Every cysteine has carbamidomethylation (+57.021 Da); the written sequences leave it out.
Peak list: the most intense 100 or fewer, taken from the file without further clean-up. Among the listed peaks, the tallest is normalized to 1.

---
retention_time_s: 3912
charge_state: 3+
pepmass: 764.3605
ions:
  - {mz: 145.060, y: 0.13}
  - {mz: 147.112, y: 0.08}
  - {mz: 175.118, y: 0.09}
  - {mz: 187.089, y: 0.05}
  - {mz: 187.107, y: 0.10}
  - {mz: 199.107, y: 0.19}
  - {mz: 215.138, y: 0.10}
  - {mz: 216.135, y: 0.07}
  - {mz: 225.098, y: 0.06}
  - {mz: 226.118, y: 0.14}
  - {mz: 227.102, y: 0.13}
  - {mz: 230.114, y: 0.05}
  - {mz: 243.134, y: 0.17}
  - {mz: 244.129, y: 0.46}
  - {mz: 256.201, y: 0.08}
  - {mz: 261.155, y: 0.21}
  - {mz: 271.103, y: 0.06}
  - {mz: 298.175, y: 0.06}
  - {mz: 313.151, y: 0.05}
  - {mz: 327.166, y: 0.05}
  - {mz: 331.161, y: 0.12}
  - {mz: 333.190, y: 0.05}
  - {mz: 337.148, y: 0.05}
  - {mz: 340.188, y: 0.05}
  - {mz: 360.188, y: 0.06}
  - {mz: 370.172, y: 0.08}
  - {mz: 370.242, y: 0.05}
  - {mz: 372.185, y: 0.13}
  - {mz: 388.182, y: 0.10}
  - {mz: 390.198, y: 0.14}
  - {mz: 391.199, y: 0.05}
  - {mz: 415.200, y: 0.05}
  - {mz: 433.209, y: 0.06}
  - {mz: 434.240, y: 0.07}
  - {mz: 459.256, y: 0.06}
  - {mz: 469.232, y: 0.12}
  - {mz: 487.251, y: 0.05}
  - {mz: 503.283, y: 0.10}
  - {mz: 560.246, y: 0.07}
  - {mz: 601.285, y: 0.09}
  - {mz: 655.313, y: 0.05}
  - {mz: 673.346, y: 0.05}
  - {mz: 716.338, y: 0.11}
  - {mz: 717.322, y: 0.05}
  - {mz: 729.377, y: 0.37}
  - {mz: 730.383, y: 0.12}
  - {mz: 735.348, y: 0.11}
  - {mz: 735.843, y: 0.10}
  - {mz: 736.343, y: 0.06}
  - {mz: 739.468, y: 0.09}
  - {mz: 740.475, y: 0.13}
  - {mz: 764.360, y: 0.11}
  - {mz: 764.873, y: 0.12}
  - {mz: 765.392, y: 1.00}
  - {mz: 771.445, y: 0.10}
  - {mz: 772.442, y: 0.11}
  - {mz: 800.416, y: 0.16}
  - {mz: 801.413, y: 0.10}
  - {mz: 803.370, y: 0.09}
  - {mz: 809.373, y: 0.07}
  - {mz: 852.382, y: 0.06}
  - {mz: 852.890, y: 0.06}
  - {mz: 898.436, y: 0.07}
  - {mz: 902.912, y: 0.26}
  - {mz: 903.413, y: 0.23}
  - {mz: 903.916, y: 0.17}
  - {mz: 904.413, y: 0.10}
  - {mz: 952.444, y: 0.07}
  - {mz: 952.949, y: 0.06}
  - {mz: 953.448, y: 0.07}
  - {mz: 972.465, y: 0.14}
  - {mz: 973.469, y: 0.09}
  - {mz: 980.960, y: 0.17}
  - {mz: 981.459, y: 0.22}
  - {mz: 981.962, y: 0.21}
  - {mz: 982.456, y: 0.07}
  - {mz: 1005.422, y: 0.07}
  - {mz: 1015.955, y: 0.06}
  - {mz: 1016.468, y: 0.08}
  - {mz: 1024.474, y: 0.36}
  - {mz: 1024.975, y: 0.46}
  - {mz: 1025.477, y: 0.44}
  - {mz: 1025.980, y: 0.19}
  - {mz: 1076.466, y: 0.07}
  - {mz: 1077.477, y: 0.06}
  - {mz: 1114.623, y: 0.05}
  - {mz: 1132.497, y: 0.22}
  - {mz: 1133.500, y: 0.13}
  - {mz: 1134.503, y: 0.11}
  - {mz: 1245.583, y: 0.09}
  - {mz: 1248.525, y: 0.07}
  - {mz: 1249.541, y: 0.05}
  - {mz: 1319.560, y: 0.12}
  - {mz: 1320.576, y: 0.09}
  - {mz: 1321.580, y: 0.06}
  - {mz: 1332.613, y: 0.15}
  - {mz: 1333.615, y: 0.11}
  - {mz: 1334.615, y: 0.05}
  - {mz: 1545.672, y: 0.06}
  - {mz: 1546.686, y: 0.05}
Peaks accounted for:
m/z 147.112: y1 +K
m/z 261.155: y2 +N
m/z 390.198: y3 +E
m/z 503.283: y4 +I
m/z 729.377: y6 +PE
m/z 800.416: y7 +A
m/z 972.465: y9 +GD
m/z 1132.497: y10 +C
m/z 1245.583: y11 +I
m/z 1332.613: y12 +S
m/z 735.348: y13 2+ +H
m/z 852.382: y15 2+ +SF
m/z 902.912: y16 2+ +T
m/z 952.444: y17 2+ +V
m/z 980.960: y18 2+ +G
m/z 1024.474: y19 2+ +S
m/z 716.338: y20 3+ +V
m/z 145.060: b2 +SG
m/z 244.129: b3 +V
m/z 331.161: b4 +S
m/z 388.182: b5 +G
m/z 487.251: b6 +V
m/z 1015.955: b20 2+
m/z 372.185: y3-H2O
m/z 187.089: y3-NH3 2+
m/z 226.118: b3-H2O
m/z 313.151: b4-H2O
m/z 370.172: b5-H2O
m/z 216.135: a3
m/z 360.188: a5
m/z 459.256: a6
m/z 764.360: precursor 3+
m/z 187.107: internal VS
m/z 199.107: internal PE-CO
m/z 215.138: internal EI-CO
m/z 225.098: internal HS
m/z 227.102: internal PE
m/z 243.134: internal EI
m/z 340.188: internal PEI
m/z 469.232: internal PEIE
m/z 391.199: y3 isotope
m/z 730.383: y6 isotope
m/z 735.843: y13 2+ isotope
m/z 736.343: y13 2+ 2nd isotope
m/z 801.413: y7 isotope
m/z 852.890: y15 2+ isotope
m/z 903.413: y16 2+ isotope
m/z 903.916: y16 2+ 2nd isotope
m/z 904.413: y16 2+ 3rd isotope
m/z 952.949: y17 2+ isotope
m/z 953.448: y17 2+ 2nd isotope
m/z 973.469: y9 isotope
m/z 981.459: y18 2+ isotope
m/z 981.962: y18 2+ 2nd isotope
m/z 982.456: y18 2+ 3rd isotope
m/z 1024.975: y19 2+ isotope
m/z 1025.477: y19 2+ 2nd isotope
m/z 1025.980: y19 2+ 3rd isotope
m/z 1133.500: y10 isotope
m/z 1134.503: y10 2nd isotope
m/z 1333.615: y12 isotope
m/z 1334.615: y12 2nd isotope
Best hit: SGVSGVTSFHSICGDAPEIENK
Confidence in the match: firm, 99%
Mods: only the fixed ones; Elemental formula: C96H151N27O36S; Calculated monoisotopic mass: 2290.0536 Da; Mass error: +2.7 ppm; Share of listed intensity explained: 70%; Cleavages seen: 17 of 21; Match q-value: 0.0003

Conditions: Organism: Arabidopsis thaliana. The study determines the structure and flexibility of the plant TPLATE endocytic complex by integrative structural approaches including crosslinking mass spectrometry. Protease used: trypsin.